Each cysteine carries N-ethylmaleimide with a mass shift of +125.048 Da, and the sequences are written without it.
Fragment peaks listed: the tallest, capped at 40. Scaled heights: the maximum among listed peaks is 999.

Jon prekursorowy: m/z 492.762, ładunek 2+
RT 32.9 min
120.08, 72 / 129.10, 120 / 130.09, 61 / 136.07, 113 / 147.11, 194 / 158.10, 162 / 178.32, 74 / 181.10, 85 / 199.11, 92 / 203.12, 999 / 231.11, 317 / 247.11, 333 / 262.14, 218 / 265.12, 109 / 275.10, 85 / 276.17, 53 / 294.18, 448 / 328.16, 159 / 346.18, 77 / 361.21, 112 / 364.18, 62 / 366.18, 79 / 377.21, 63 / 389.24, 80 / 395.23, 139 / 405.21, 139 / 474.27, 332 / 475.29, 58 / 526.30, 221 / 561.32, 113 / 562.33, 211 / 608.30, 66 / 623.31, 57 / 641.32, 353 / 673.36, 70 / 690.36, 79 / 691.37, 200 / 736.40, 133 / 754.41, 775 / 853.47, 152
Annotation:
  129.10 y(1)-18
  130.09 y(1)-17
  147.11 y(1)
  203.12 a(2)
  231.11 b(2)
  366.18 internal LHD
  389.24 y(3)
  623.31 y(5)-18
  641.32 y(5)
  736.40 y(6)-18
  754.41 y(6)
  853.47 y(7)
Candidate peptides:
- MVLHDLEK | secure
Theoretical neutral mass: 983.5110 Da
Bonds covered: 5 of 7

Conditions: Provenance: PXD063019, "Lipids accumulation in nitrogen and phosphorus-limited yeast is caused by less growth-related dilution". Organisms in this study: Yarrowia lipolytica and Rhodotorula toruloides. Conditions of this sample: strain: IFO0880; material: cells; method: label-free data-dependent acquisition, Orbitrap Fusion Lumos. Digested with trypsin. The data were collected using HCD fragmentation.